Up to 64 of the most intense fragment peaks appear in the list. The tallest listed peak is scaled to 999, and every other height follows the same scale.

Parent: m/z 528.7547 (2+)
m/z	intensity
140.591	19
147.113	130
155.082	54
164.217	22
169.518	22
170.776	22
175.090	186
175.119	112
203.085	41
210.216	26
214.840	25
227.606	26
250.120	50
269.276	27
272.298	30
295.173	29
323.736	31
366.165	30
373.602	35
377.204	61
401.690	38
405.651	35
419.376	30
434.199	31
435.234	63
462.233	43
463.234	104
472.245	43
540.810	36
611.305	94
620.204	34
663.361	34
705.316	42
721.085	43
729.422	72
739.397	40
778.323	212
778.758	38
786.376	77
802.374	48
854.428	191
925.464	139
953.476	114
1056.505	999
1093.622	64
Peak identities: 1056.51 precursor+; 854.43 y7+; 175.09 a2+; 925.46 y8+; 147.11 y1+; 463.23 y8++; 611.31 y5+; 377.20 y3+; 203.09 b2+; 739.40 y6+
Candidates, best first:
1. MADKYATEK [0.99]
Modified residues: none
Chemical formula: C45H73N11O16S
Monoisotopic mass: 1055.4957 Da
Backbone bonds with an ion: 6 of 8
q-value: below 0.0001
Protein: MAP7 domain-containing protein 2 (Map7d2, A2AG50)
Residues: 406-414
Species: Mus musculus
Neutral mass: 1055.495 Da
Order taken from the database: Y5-A6, T7-E8

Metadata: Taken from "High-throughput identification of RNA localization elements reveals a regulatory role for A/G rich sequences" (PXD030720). The sample analysed here came from Mus musculus. Proteins were proteolysed with trypsin. The instrument in this experiment was Q Exactive HF. Fragment peaks have been charge-reduced to 1+ wherever their charge could be determined.